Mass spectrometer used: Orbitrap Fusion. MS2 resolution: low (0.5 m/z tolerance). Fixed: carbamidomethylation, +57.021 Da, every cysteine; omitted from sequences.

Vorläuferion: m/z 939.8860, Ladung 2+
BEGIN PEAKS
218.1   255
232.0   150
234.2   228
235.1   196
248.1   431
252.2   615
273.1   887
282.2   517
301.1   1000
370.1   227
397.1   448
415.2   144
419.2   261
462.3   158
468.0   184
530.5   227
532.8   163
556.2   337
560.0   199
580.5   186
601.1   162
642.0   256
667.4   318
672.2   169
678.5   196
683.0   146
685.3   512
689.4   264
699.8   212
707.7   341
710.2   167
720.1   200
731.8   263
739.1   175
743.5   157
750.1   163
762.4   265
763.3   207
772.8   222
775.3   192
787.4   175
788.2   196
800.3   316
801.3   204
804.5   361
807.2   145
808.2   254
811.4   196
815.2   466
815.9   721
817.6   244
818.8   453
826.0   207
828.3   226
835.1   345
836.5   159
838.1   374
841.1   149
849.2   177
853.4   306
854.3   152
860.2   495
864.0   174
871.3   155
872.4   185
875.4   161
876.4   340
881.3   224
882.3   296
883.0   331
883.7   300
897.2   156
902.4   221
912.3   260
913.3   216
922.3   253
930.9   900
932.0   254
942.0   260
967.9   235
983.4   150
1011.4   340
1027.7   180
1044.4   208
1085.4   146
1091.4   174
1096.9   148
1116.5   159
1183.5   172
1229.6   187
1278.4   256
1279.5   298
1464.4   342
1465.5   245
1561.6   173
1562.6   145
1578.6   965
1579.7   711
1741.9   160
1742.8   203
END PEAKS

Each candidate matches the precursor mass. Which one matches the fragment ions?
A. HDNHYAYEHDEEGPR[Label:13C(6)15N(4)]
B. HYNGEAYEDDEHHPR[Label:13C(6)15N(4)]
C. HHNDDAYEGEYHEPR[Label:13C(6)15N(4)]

The answer is HYNGEAYEDDEHHPR[Label:13C(6)15N(4)], option B.

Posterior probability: 99%
Interpreted peaks: 273.1 (a2), 282.2 (y2), 301.1 (b2), 397.1 (b3-H2O), 415.2 (b3), 419.2 (y3), 556.2 (y4), 601.1 (b5), 672.2 (b6), 685.3 (y5), 800.3 (y6), 801.3 (y6 isotope), 871.3 (y14++), 930.9 (precursor-H2O++), 1044.4 (y8), 1278.4 (y10), 1464.4 (y12), 1465.5 (y12 isotope), 1578.6 (y13), 1579.7 (y13 isotope)